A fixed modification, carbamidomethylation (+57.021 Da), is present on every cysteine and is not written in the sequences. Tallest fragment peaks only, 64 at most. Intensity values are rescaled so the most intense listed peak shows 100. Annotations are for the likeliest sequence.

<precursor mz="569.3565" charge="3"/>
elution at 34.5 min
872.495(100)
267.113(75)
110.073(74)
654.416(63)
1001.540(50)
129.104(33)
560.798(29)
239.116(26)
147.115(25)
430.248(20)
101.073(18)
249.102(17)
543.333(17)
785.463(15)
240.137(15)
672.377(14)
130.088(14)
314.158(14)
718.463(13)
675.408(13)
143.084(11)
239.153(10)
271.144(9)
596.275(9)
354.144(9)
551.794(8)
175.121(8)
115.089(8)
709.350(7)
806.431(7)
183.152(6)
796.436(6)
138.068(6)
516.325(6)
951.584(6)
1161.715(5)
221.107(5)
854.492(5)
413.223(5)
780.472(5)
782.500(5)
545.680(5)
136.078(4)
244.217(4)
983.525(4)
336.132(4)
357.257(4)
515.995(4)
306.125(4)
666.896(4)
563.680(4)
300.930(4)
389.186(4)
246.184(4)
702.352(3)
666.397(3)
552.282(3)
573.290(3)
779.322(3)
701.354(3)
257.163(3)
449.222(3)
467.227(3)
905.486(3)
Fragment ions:
* 147.115 = y1 +K
* 357.257 = y3 +PI
* 654.416 = y12^2
* 718.463 = y13^2 +K
* 782.500 = y14^2 +Q
* 545.680 = y15^3 +A
* 143.084 = b2 +AA
* 271.144 = b3 +Q
* 951.584 = b9
* 1161.715 = b11 +PI
* 675.408 = b13^2 +TS
* 780.472 = b15^2 +PI
* 129.104 = y1-H2O
* 130.088 = y1-NH3
* 240.137 = b5-NH3^2
* 666.397 = b13-H2O^2
* 666.896 = b13-NH3^2
* 115.089 = a2
* 563.680 = precursor-NH3^3
* 101.073 = immonium Q
ID: AAQKPIVSRPITSPIK 90%
Mods: none
Formula: C77H136N22O21
Mass error: +13.2 ppm
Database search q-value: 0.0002
Observed mass: 1705.048 Da
Likely co-fragmented peptide: HESLELPASR (2+), giving y1 175.121, b2 267.113, b3 354.144, y4 430.248, y5 543.333, b5 596.275, y6 672.377, y7 785.463, y8 872.495, y9 1001.540

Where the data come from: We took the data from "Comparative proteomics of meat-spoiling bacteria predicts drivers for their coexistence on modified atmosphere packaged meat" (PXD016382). Experimental condition: material: bacterial cells; medium: meat simulation medium; time: exponential growth phase. Digested with trypsin. Setup: Q Exactive HF-X, HCD.